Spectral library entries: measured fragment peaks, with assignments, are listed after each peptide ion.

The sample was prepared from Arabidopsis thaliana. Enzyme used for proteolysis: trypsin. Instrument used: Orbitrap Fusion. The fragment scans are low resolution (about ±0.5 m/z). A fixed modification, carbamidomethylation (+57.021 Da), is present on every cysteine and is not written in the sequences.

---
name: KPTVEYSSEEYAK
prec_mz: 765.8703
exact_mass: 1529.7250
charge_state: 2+
peaks:
  129.13: 1013  # y1-H2O
  130.17: 435
  147.23: 800  # y1
  175.24: 806
  226.26: 1027  # b2
  239.17: 1355
  260.25: 442
  410.20: 524
  452.35: 679
  497.13: 474
  506.24: 637
  535.45: 447
  542.36: 480
  575.52: 664
  592.47: 544
  595.22: 526
  638.35: 1364
  651.52: 1555
  652.50: 1165
  668.59: 2644
  676.22: 1437
  689.13: 1322
  733.85: 4070
  734.46: 3411
  748.44: 3857
  757.14: 10000  # p-H2O^2
  935.52: 540
  976.58: 617  # y8
  1094.60: 1260
  1095.58: 742
  1105.53: 665  # y9
  1106.53: 431  # y9 13C
  1150.69: 429  # b10
  1204.65: 438  # y10
  1228.69: 658
  1229.73: 564
  1292.70: 964
  1293.68: 699
  1402.71: 529  # y12
  1403.83: 692
Chance of being right: 0.95